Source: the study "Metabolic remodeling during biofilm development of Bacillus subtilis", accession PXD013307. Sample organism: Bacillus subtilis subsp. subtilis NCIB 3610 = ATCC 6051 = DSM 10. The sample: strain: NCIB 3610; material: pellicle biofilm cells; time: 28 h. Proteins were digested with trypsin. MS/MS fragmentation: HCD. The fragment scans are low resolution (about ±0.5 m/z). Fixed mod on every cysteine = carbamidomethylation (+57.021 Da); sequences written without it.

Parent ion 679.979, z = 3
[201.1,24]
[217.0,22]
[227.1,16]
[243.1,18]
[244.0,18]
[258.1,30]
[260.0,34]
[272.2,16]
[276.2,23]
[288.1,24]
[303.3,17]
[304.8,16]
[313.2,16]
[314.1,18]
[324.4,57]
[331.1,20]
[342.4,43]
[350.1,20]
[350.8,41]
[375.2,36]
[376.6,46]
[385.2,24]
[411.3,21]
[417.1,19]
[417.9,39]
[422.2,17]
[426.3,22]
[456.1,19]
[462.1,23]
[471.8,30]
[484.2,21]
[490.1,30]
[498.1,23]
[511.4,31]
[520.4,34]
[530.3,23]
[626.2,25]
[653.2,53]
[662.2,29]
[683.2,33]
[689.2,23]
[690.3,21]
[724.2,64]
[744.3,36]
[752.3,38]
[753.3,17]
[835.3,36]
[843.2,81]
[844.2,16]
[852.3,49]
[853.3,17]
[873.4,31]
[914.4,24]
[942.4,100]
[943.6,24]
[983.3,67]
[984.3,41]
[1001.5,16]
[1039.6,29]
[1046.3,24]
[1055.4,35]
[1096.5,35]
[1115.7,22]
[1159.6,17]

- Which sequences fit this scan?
  1) HWSSQGCVLMQAYDVEK (prob. 0.99)

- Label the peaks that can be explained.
  - y2, 276.2
- b6++, 342.4
- y3, 375.2
- b7++, 422.2
- b8++, 471.8
- y4, 490.1
- b4, 498.1
- b5, 626.2
- y5, 653.2
- b6, 683.2
- y6, 724.2
- b7, 843.2
- b7 iso1, 844.2
- y7, 852.3
- y7 iso1, 853.3
- b8, 942.4
- b8 iso1, 943.6
- y8, 983.3
- y8 iso1, 984.3
- b9, 1055.4
- y9, 1096.5